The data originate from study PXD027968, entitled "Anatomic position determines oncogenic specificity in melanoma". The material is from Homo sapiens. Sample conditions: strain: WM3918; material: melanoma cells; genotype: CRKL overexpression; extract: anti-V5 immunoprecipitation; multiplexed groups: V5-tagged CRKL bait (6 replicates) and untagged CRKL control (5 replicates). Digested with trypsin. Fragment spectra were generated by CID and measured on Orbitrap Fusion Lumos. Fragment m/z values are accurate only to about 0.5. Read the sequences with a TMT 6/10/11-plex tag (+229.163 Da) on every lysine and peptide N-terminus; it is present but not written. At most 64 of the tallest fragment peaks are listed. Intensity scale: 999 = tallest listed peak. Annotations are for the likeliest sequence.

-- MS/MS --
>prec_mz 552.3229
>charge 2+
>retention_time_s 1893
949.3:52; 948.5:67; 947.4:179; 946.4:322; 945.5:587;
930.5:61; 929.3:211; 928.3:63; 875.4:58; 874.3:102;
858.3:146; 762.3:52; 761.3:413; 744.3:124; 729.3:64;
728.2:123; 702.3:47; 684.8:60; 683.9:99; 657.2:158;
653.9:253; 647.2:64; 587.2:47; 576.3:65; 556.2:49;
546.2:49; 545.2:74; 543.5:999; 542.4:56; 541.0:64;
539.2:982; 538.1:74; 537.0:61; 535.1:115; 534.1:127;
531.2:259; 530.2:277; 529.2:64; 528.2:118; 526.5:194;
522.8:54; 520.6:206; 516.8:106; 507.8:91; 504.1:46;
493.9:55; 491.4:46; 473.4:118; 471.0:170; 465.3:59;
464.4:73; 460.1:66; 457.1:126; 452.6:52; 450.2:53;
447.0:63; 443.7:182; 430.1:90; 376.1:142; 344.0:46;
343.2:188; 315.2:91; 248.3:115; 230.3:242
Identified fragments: y4 (447.0) | y6 (647.2) | y7 (761.3) | b1 (343.2) | b2 (457.1) | b3 (556.2) | b4 (657.2) | b5 (744.3) | b6 (858.3) | b7 (929.3) | y4-NH3 (430.1) | b3-NH3 (539.2) | a3 (528.2) | a1 or y6-H2O^2+ (315.2) | p-H2O^2+ (543.5) | y7 13C (762.3) | b7 13C (930.5)
Sequence: INVTSNAR, probability 0.98
Modified residues: only the fixed ones | Molecular formula: C43[13C]4H83N14[15N]O15 | Error: +1.3 ppm | Matched intensity: 42% | From protein: S phase cyclin A-associated protein in the endoplasmic reticulum (SCAPER, Q9BY12) | Organism: Homo sapiens | Order taken from the database: none